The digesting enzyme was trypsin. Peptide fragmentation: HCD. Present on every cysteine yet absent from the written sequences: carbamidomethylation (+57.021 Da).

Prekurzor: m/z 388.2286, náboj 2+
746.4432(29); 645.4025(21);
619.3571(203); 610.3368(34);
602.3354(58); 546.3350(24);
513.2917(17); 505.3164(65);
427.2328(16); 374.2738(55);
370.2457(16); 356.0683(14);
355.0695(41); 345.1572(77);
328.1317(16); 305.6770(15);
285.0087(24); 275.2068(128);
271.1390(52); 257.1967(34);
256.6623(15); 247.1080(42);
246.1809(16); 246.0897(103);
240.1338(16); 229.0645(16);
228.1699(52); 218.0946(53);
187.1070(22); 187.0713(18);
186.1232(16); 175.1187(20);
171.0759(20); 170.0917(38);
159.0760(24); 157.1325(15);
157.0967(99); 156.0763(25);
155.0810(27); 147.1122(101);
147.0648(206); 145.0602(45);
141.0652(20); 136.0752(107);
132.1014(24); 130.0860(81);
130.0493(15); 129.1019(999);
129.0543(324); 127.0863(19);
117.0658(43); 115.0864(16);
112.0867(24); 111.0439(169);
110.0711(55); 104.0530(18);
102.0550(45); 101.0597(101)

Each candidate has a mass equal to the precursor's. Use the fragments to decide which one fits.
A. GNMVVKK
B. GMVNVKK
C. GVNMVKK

Select C (GVNMVKK). How many b and y ions match? 3 for A, 3 for B and 7 for C.

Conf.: 0.98
Peaks accounted for: 147.1122 (y1+), 275.2068 (y2+), 374.2738 (y3+), 505.3164 (y4+), 619.3571 (y5+), 157.0967 (b2+), 271.1390 (b3+), 130.0860 (y1-NH3+), 257.1967 (y2-H2O+), 602.3354 (y5-NH3+), 129.1019 (a2+), 218.0946 (internal NM-CO), 228.1699 (internal VK), 246.0897 (internal NM), 345.1572 (internal VNM), 104.0530 (Imm-M)